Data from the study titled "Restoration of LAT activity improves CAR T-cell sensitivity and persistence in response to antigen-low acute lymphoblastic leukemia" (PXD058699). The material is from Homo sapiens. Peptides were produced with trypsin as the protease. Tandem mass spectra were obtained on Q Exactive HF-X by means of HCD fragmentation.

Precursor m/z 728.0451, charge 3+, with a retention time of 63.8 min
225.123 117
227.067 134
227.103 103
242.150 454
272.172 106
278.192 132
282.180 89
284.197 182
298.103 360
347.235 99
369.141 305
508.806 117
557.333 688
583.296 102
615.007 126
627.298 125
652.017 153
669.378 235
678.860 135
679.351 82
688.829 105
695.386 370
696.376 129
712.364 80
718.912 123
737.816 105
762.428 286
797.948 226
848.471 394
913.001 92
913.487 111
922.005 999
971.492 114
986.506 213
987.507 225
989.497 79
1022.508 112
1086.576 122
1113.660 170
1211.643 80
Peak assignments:
* 1211.64 = y10
* 242.15 = b2
* 971.49 = b9
* 583.30 = b11^2
* 347.24 = y6-98^2
* 508.81 = y9-98^2
* 1113.66 = y10-98
* 557.33 = y10-98^2
* 669.38 = y12-98^2
* 718.91 = y13-98^2
* 762.43 = y14-98^2
* 797.95 = y15-98^2
* 848.47 = y16-98^2
* 922.01 = y17-98^2
* 225.12 = b2-17
* 695.39 = p-98^3
* 227.10 = internal PE
Possible identities: {"LQFTASVSHPPPEAR[Label:13C(6)]PLS[Phospho]R[Label:13C(6)]": "confident"}
Molecular formula: C81[13C]12H149N28O30P
Mass error: +0.0 ppm
Cleavages seen: 3 of 18
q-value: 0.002
Source protein: Trafficking protein particle complex subunit 14 (TRAPPC14, Q8WVR3)
Taxon: Homo sapiens